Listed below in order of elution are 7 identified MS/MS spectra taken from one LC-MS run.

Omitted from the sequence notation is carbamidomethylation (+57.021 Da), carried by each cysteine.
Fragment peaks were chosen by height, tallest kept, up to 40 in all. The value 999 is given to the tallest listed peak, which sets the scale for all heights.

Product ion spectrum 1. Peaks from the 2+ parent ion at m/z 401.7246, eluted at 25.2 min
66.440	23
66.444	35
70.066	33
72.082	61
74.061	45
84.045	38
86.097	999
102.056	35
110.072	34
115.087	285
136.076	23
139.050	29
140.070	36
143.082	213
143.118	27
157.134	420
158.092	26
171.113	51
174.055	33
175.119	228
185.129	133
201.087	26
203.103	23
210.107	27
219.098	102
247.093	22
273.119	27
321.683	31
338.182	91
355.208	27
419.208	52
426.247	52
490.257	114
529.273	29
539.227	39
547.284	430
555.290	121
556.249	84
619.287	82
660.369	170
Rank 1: AALGSLDR (prob. 99%)
Molecular formula: C33H59N11O12
Error: +0.2 ppm
Precursor neutral mass: 801.435 Da
Assignments: 86.097 imm. L/I, 115.087 a2, 143.082 b2, 143.118 int(LG-CO), 157.134 int(AL-CO), 158.092 y1-NH3, 171.113 int(LG), 175.119 y1, 185.129 int(AL), 273.119 y2-NH3, 321.683 y6-H2O²⁺, 529.273 y5-H2O, 547.284 y5, 660.369 y6

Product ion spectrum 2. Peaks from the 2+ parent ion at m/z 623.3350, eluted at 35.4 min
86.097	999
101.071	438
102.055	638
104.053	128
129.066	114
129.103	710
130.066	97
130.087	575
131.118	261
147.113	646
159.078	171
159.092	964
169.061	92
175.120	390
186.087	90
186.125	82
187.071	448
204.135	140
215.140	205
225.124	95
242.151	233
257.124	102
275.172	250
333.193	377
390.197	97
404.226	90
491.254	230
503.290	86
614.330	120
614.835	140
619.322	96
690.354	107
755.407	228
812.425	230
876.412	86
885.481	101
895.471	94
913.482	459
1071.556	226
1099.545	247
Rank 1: RVGEALEGTWK (prob. 90%)
Molecular formula: C55H88N16O17
Error: +3.3 ppm
Precursor neutral mass: 1244.655 Da
Assignments: 86.097 imm. L/I, 102.055 imm. E, 129.103 y1-H2O, 130.087 y1-NH3, 147.113 y1, 159.078 int(GT), 159.092 imm. W, 169.061 int(GE-H2O), 187.071 int(GE), 333.193 y2, 491.254 y4, 614.330 precursor-H2O²⁺, 614.835 precursor-H2O²⁺ isotope, 755.407 b7, 812.425 b8, 885.481 a9, 895.471 b9-H2O, 913.482 b9, 1071.556 y10-H2O, 1099.545 b10

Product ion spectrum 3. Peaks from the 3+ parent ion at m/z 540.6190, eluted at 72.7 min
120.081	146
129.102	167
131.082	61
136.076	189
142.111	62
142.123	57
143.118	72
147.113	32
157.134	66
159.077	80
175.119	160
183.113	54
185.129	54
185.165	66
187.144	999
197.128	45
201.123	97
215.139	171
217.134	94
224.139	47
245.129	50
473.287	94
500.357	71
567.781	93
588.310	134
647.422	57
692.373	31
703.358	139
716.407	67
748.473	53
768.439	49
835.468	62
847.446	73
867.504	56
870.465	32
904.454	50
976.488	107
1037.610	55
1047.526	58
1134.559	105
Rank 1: TLSALSAEMKDLANR (prob. 99%)
Molecular formula: C67H118N20O24S
Error: +0.2 ppm
Precursor neutral mass: 1618.835 Da
Assignments: 131.082 int(SA-CO), 157.134 int(AL-CO), 159.077 int(SA), 175.119 y1, 183.113 int(LS-H2O), 185.129 int(AL), 187.144 a2, 197.128 b2-H2O, 201.123 int(LS), 215.139 b2, 473.287 y4, 567.781 y10²⁺, 588.310 y5, 703.358 y13²⁺, 716.407 y6, 847.446 y7, 904.454 b9, 976.488 y8, 1047.526 y9, 1134.559 y10

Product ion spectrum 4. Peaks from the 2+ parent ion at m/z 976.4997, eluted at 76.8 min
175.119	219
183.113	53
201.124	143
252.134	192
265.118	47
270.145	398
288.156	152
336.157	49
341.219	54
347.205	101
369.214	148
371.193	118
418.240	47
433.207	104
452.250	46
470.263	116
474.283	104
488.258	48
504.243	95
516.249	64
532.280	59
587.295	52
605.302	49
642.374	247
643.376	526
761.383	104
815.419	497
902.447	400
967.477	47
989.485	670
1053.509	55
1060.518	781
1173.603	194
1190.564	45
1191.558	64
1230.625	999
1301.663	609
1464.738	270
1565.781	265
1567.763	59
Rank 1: VTSVTYAGLASSPWNATAR (prob. 99%)
Molecular formula: C86H134N24O28
Error: +2.5 ppm
Precursor neutral mass: 1950.985 Da
Assignments: 175.119 y1, 183.113 b2-H2O, 201.124 b2, 265.118 int(TY), 270.145 b3-H2O, 288.156 b3, 336.157 int(TYA), 347.205 y3, 369.214 b4-H2O, 418.240 y4, 470.263 b5-H2O, 532.280 y5, 761.383 b8-H2O, 815.419 y7, 902.447 y8, 989.485 y9, 1060.518 y10, 1173.603 y11, 1230.625 y12, 1301.663 y13, 1464.738 y14, 1565.781 y15

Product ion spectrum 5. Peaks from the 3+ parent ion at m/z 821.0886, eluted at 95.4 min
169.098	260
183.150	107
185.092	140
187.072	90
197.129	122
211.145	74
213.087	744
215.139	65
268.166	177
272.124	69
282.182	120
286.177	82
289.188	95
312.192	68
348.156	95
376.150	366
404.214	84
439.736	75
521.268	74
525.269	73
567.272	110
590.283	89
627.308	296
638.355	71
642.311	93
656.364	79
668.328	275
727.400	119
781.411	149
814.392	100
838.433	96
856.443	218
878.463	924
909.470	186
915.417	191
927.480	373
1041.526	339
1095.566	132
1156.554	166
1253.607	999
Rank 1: LTALGEAAEAPALPDYPITYDAAK (prob. 99%)
Molecular formula: C112H173N25O37
Error: +0.6 ppm
Precursor neutral mass: 2460.244 Da
Assignments: 169.098 int(AP), 183.150 int(LP-CO), 185.092 int(PD-CO), 187.072 int(GE), 197.129 b2-H2O, 211.145 int(LP), 213.087 int(PD), 215.139 b2, 268.166 b3-H2O, 272.124 int(EAA), 282.182 int(PAL), 286.177 b3, 289.188 y3, 312.192 int(PIT), 376.150 int(PDY), 404.214 y4, 439.736 y8²⁺, 521.268 y9²⁺, 590.283 int(PITYD), 627.308 y11²⁺, 638.355 b7-H2O, 656.364 b7, 668.328 y6, 727.400 b8, 781.411 y7, 838.433 b9-H2O, 856.443 b9, 878.463 y8, 909.470 b10-H2O, 927.480 b10, 1041.526 y9, 1095.566 b12, 1156.554 y10, 1253.607 y11

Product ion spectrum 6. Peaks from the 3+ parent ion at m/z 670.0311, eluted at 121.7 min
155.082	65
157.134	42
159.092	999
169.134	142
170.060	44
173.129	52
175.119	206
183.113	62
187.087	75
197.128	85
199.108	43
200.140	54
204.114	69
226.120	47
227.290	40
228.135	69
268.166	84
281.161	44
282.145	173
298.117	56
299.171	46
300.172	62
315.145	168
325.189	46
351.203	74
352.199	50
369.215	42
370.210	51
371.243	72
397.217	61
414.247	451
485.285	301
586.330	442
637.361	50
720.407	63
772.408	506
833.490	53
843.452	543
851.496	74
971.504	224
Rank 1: QVAAPVATLWQAWTAPAAR (prob. 99%)
Molecular formula: C93H142N26O24
Error: +1.2 ppm
Precursor neutral mass: 2007.071 Da
Assignments: 159.092 imm. W, 169.134 int(PV-CO), 175.119 y1, 197.128 int(PV), 200.140 a2, 228.135 b2, 268.166 int(APV), 281.161 b3-H2O, 282.145 b3-NH3, 299.171 b3, 300.172 y3-NH3, 315.145 int(WQ), 352.199 b4-H2O, 369.215 int(PVAT), 370.210 b4, 397.217 y4-NH3, 414.247 y4, 485.285 y5, 586.330 y6, 637.361 b7, 720.407 b8-H2O, 772.408 y7, 833.490 b9-H2O, 843.452 y8, 851.496 b9, 971.504 y9

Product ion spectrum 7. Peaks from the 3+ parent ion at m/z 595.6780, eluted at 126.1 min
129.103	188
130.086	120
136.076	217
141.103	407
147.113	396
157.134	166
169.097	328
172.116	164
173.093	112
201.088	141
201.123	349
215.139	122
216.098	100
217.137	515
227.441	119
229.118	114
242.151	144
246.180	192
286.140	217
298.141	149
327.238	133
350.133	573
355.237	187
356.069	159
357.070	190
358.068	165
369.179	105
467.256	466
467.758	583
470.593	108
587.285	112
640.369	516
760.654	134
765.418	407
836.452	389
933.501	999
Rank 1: IAGLIGDLVPAEAAFSLK (prob. 90%)
Molecular formula: C83H137N19O24
Error: +2.1 ppm
Precursor neutral mass: 1784.012 Da
Assignments: 129.103 y1-H2O, 130.086 y1-NH3, 147.113 y1, 157.134 a2, 242.151 b3, 286.140 int(IGD), 298.141 int(PAE), 327.238 a4, 355.237 b4, 369.179 int(PAEA), 467.256 y9²⁺, 587.285 int(PAEAAF), 640.369 b7, 765.418 y7, 836.452 y8, 933.501 y9

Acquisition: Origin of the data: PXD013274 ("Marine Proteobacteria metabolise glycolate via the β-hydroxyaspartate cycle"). The specimen is from Paracoccus denitrificans PD1222. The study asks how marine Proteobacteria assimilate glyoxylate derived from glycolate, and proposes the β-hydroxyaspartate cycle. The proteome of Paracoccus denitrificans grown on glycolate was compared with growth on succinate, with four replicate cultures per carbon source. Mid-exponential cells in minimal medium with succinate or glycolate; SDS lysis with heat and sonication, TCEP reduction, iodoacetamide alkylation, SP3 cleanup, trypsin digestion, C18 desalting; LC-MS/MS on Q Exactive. Sample conditions: strain: PD1222; material: cells; time: mid-exponential phase; extract: SDS lysate, tryptic peptides (SP3). Peptides were generated by digestion with trypsin. Instrument of acquisition: Q Exactive.